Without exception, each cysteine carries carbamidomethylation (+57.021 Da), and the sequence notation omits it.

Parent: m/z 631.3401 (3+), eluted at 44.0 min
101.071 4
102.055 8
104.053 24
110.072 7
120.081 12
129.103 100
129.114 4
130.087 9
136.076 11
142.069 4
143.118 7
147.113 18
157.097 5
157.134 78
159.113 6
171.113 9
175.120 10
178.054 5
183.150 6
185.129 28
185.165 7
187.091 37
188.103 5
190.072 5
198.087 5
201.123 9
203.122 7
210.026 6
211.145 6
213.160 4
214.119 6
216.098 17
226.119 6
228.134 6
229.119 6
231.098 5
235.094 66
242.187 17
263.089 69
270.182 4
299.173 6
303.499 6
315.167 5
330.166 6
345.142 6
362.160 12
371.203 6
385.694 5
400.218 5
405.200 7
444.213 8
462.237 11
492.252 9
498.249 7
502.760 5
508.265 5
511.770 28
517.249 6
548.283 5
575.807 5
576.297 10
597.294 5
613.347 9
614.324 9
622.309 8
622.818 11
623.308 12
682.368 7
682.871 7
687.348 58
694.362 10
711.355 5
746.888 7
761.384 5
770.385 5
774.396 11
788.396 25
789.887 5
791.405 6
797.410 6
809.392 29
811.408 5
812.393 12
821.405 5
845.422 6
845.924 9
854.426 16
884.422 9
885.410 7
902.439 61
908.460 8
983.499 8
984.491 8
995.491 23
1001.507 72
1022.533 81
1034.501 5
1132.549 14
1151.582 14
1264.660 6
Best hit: ALNTEVLGVSVDSVHSHK
Confidence: very likely
Close rivals: none
Chemical formula: C81H134N24O28; Mass error: +9.8 ppm; Intensity explained: 35%; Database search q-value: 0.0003; Neutral mass: 1890.998 Da
Fragment ions: 102.055 imm(E), 110.072 imm(H), 129.103 y1-H2O, 130.087 y1-NH3, 147.113 y1, 157.134 a2, 185.129 b2, 270.182 internal-VLG, 299.173 b3, 330.166 internal-TEV, 345.142 internal-NTE, 362.160 internal-HSH, 371.203 y3, 400.218 b4, 405.200 y7²⁺, 498.249 y9²⁺, 508.265 y4, 576.297 y11²⁺, 682.368 y13²⁺, 682.871 y13²⁺ isotope, 694.362 y6, 746.888 y14²⁺, 788.396 y15-H2O²⁺, 797.410 y15²⁺, 809.392 y7, 845.422 y16-H2O²⁺, 845.924 y16-NH3²⁺, 854.426 y16²⁺, 908.460 y8, 995.491 y9, 1151.582 y11, 1264.660 y12

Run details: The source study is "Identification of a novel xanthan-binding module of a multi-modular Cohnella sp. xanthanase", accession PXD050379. The sample originates from Cohnella sp. The sample: strain: 56 VKM B-36720; genome: JAZDQE000000000; material: culture supernatant (secretome); extract: in-gel tryptic digest. The digesting enzyme was trypsin. For these measurements the instrument was Q Exactive HF and fragmentation was done by HCD.